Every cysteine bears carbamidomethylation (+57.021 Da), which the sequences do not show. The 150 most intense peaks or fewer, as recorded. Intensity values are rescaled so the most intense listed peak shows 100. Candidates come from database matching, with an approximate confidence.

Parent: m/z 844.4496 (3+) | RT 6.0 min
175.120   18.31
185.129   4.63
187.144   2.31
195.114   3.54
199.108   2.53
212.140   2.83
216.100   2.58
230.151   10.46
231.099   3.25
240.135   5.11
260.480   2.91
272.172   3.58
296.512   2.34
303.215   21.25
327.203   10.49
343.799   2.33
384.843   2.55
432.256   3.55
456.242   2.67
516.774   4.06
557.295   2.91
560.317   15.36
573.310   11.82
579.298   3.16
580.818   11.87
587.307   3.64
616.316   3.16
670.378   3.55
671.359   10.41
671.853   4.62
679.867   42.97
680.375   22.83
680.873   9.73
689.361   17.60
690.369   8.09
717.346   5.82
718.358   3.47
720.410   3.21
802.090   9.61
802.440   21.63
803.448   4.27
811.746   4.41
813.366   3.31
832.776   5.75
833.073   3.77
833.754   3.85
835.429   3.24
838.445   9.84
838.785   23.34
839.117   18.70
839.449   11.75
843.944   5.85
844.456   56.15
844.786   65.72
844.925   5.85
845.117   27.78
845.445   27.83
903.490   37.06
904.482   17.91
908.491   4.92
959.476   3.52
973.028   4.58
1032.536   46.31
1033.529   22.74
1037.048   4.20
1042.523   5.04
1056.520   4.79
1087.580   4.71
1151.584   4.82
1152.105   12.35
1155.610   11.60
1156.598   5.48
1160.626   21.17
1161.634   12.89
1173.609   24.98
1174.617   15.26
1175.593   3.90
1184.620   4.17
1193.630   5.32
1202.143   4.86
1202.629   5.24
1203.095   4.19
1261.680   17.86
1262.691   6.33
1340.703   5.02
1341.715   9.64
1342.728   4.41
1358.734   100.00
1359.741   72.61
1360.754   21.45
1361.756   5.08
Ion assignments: 175.120 [y1], 303.215 [y2], 432.256 [y3], 560.317 [y4], 689.361 [y5], 802.440 [y6], 903.490 [y7], 1032.536 [y8], 516.774 [y8 2+], 1160.626 [y9], 580.818 [y9 2+], 1261.680 [y10], 1358.734 [y11], 679.867 [y11 2+], 1151.584 [y19 2+], 1202.143 [y20 2+], 230.151 [b2], 717.346 [b6], 959.476 [b8], 1173.609 [b10], 587.307 [b10 2+], 671.359 [y5-H2O], 1340.703 [y11-H2O], 1341.715 [y11-NH3], 835.429 [y14-NH3 2+], 1193.630 [y20-NH3 2+], 212.140 [b2-H2O], 1042.523 [b9-H2O], 1155.610 [b10-H2O], 1156.598 [b10-NH3], 838.445 [p-H2O 3+], 838.785 [p-NH3 3+], 844.456 [p 3+], 199.108 [PT internal], 216.100 [NT internal], 231.099 [TE internal], 327.203 [PTK internal], 557.295 [PTKET internal], 670.378 [PTKETI internal], 680.375 [y11 2+ isotope], 680.873 [y11 2+ 2nd isotope], 690.369 [y5 isotope], 803.448 [y6 isotope], 839.117 [p-NH3 3+ isotope], 839.449 [p-NH3 3+ 2nd isotope], 844.786 [p 3+ isotope], 845.117 [p 3+ 2nd isotope], 845.445 [p 3+ 3rd isotope], 1161.634 [y9 isotope], 1174.617 [b10 isotope], 1262.691 [y10 isotope], 1342.728 [y11-NH3 isotope], 1359.741 [y11 isotope], 1360.754 [y11 2nd isotope], 1361.756 [y11 3rd isotope]
Suggested sequence: KTETQEKNTLPTKETIEQEKR
Est. probability: 99%
Molecular formula: C106H183N31O40
Matched intensity: 83%
Bonds covered: 15 of 20
Protein match: Thymosin beta-10 (TMSB10, P63313)
Position in protein: 20-40
Neutral mass: 2530.327 Da

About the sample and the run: The sample is from Homo sapiens. Digestion was done with trypsin. Precursors were fragmented using HCD.